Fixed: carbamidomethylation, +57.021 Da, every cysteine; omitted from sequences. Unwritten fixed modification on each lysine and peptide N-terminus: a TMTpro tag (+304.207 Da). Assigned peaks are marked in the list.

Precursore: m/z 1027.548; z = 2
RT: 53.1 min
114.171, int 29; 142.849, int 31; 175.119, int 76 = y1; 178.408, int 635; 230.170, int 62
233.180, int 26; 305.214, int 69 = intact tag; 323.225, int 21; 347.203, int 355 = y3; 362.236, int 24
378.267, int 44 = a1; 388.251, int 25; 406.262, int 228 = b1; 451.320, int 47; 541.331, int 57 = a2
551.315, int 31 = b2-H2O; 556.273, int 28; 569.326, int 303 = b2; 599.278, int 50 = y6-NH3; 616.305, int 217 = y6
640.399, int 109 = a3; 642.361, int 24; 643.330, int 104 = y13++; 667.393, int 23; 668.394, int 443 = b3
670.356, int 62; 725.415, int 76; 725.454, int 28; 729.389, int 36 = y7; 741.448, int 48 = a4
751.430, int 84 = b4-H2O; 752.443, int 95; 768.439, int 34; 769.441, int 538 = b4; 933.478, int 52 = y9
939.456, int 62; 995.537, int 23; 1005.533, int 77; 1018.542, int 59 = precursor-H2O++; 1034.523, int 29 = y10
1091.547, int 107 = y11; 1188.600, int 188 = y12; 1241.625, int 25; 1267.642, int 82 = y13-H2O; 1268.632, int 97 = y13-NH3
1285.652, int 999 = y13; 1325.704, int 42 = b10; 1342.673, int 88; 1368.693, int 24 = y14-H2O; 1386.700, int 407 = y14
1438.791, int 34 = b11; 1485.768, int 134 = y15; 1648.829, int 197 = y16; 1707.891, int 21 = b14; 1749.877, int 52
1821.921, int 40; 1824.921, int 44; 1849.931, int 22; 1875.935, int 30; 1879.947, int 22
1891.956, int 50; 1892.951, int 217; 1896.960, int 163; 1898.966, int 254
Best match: TYVTPPGTGFLPGDTAR (prob. 0.99)
Theoretical neutral mass: 2053.0805 Da | Share of listed intensity explained: 68% | Backbone bonds with an ion: 12 of 16 | Protein: tRNA N6-adenosine threonylcarbamoyltransferase (OSGEP, Q9NPF4) | Location: 31-47 | Taxon: Homo sapiens | Neutral mass: 2053.081 Da

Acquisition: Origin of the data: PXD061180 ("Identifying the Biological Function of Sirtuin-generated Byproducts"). Species sampled: Homo sapiens. Sample details: strain: HCT116; material: cell lysate; extract: soluble fraction after 48-58 °C heat gradient; multiplexed treatments: water control, O-acetyl-ADP-ribose, ADP-ribose, nicotinamide, NAD, AMP (1 mM each). The enzyme used for digestion was trypsin. Precursors were fragmented using HCD; instrument: Orbitrap Fusion Lumos.